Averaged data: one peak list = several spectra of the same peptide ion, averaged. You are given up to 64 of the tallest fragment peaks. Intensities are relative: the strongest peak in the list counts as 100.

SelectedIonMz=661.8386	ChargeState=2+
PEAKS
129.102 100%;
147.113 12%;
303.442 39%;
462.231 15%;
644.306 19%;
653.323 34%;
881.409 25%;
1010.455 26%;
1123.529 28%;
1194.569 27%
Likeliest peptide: KALEYQQSNNK (confidence 99%)
PTMs: none
Calculated mass: 1321.6626 Da
Bonds covered: 6 of 10
Ion assignments: 129.102 y1-H2O; 147.113 y1; 462.231 y4; 653.323 parent-NH3²⁺; 881.409 y7; 1010.455 y8; 1123.529 y9; 1194.569 y10

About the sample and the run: Species of origin: Escherichia coli. For these spectra the fragmentation method was HCD.